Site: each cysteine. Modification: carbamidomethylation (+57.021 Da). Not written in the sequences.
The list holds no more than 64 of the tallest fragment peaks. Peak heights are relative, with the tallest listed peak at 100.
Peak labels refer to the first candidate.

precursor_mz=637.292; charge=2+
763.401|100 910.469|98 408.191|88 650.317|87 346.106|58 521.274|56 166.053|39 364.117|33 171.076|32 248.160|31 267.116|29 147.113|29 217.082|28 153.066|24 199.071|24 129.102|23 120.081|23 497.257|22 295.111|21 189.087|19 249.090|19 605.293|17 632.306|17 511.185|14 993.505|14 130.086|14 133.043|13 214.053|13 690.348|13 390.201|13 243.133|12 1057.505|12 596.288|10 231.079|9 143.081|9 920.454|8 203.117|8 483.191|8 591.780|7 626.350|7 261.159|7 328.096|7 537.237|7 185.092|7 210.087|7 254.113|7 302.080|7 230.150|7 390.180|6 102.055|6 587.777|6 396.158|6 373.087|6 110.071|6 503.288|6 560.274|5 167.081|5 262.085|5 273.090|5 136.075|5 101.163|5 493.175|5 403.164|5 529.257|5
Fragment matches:
mz,ion
763.401,y6
910.469,y7
408.191,y3
650.317,y5
346.106,b3-H2O
521.274,y4
364.117,b3
248.160,y2
267.116,internal M[+15.9949]F-CO
147.113,y1
217.082,b2
199.071,b2-H2O
129.102,y1-H2O
120.081,imm. F
497.257,y8-CH4SO^2
295.111,internal M[+15.9949]F
189.087,a2
249.090,internal TM[+15.9949]
605.293,precursor-CH4SO^2
632.306,y5-H2O
511.185,b4
993.505,y8-CH4SO
130.086,y1-NH3
133.043,imm. C(cam)
390.201,internal FLE
243.133,internal LE
1057.505,y8
231.079,internal TM[+15.9949]-H2O
483.191,a4
261.159,internal FL
537.237,internal M[+15.9949]FLE
230.150,y2-H2O
390.180,y3-H2O
102.055,imm. E
396.158,internal TM[+15.9949]F
503.288,internal FLEI
560.274,b5-CH4SO
262.085,internal CT
493.175,b4-H2O
403.164,internal EIC
529.257,y8^2
Putative IDs: {"N[+0.9840]TM[+15.9949]FLEICTK": 0.99}
Modified residues: deamidation on N1 and oxidation on M3 | Formula: C54H88N12O19S2 | Intensity explained: 80% | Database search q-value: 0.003 | Protein match: Complement C3 (C3, P01027) | Organism: Mus musculus | Stretches of unproven order: N1-T2

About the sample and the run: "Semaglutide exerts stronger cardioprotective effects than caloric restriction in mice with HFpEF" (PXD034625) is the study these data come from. Origin (species): Mus musculus. Sample details: material: blood plasma. The proteins had been digested by trypsin. Fragmentation | HCD.